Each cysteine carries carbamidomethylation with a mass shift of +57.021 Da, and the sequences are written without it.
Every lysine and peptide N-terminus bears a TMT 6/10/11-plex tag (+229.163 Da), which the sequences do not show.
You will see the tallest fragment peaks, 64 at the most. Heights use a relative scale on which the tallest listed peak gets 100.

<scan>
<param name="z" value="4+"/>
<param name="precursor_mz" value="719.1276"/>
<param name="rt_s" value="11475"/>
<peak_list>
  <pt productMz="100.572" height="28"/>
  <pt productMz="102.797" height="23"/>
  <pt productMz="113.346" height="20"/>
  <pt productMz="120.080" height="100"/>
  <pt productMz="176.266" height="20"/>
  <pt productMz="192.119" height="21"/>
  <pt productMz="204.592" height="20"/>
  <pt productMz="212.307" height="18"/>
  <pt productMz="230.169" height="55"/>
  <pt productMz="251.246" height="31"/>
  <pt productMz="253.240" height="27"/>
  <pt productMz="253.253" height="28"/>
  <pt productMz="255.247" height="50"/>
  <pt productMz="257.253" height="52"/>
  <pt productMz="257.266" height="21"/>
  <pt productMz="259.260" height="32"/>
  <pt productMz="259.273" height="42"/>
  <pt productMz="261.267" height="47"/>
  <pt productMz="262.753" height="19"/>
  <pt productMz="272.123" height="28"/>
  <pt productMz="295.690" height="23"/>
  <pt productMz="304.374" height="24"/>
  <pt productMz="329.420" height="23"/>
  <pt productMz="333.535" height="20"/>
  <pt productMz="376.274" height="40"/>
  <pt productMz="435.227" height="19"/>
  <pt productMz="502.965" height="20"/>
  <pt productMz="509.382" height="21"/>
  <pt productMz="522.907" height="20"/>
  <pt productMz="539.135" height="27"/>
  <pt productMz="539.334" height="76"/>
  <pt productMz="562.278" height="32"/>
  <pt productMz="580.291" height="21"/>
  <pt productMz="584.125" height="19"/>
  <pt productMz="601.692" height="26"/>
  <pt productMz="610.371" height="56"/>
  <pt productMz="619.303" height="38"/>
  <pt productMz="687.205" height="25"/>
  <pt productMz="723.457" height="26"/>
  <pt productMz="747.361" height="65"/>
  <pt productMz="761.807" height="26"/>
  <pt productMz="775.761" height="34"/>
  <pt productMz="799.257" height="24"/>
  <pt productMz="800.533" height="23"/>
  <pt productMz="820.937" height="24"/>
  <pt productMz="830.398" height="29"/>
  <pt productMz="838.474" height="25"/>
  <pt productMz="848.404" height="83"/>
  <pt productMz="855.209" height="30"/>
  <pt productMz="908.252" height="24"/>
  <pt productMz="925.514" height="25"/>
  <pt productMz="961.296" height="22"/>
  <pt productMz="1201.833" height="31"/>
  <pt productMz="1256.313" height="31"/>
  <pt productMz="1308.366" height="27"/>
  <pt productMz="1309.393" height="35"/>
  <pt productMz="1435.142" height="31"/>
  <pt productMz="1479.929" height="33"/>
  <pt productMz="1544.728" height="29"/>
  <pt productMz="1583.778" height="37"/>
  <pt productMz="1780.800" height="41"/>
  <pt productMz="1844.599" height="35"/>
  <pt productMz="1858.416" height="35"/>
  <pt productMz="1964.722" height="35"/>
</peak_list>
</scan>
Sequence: TCAGQTFLAGVDALTNVSDLAYK
Estimated confidence: 90%
Not ruled out: none close
Modified residues: only the fixed ones | Formula: C121[13C]8H207N29[15N]2O40S | Calculated monoisotopic mass: 2872.5046 Da | Matched intensity: 33% | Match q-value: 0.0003
Peak labels:
ion	m/z
imm(F)	120.080
intact tag	230.169
internal GVD	272.123
y1	376.274
y2	539.334
b3	562.278
y3	610.371
b4	619.303
y4	723.457
b5	747.361
b6-H2O	830.398
y5	838.474
b6	848.404
y6	925.514

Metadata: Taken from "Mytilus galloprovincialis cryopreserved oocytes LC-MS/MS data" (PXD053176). The sample was taken from Mytilus galloprovincialis. Recorded for this sample: material: oocytes; multiplexed conditions: seawater control, DMSO 1.5 M, ethylene glycol 1.5 M, each cryoprotectant with flash freezing or monitored slow freezing; fraction: 7. Protease: trypsin. Spectrometer: LTQ Orbitrap Elite.